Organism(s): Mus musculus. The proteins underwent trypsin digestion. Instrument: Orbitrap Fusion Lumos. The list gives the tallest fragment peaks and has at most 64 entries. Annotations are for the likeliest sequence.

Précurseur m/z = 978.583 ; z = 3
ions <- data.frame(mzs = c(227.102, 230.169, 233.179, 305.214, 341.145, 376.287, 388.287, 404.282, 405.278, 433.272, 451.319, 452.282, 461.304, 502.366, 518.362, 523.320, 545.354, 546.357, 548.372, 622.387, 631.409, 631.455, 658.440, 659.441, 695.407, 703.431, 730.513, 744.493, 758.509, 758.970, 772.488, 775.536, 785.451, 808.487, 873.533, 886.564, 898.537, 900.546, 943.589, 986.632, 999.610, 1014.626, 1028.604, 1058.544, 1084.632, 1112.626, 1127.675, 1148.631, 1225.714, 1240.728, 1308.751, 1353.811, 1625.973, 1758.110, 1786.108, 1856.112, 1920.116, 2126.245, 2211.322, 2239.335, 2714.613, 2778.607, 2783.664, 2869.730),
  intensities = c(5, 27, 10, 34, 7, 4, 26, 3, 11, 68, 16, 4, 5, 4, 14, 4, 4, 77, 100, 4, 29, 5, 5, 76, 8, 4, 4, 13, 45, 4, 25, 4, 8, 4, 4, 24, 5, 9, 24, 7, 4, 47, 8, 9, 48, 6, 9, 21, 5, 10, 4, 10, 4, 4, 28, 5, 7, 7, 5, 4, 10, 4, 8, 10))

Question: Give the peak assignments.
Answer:
| m/z | ion |
|---|---|
| 227.10 | internal PE |
| 305.21 | intact tag |
| 341.15 | internal PNE |
| 405.28 | a1 |
| 433.27 | b1 |
| 451.32 | y1 |
| 518.36 | a2 |
| 546.36 | b2 |
| 548.37 | y2 |
| 631.41 | y3-CH4SO |
| 659.44 | b3 |
| 695.41 | y3 |
| 730.51 | a4 |
| 744.49 | y4-CH4SO |
| 758.51 | b4 |
| 772.49 | internal PELK[+304.2071] |
| 808.49 | y4 |
| 873.53 | y5-CH4SO |
| 886.56 | b5 |
| 943.59 | b6 |
| 986.63 | a7 |
| 1014.63 | b7 |
| 1084.63 | y7-CH4SO |
| 1148.63 | y7 |
| 1240.73 | b9 |
| 1353.81 | b10 |
| 1758.11 | a11 |
| 1786.11 | b11 |
| 1856.11 | y11-CH4SO |
| 1920.12 | y11 |
| 2126.25 | b14 |
| 2211.32 | a15 |
| 2239.34 | b15 |

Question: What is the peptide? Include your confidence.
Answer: [+304.2071]-QLIVQGAPELK[+304.2071]PNEIM[+15.9949]PK[+304.2071]
Confidence in the match: 0.99

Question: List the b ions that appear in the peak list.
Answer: b1, b2, b3, b4, b5, b6, b7, b9, b10, b11, b14 and b15.

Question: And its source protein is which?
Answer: Basal cell adhesion molecule (Bcam, Q9R069), residues 435 to 452.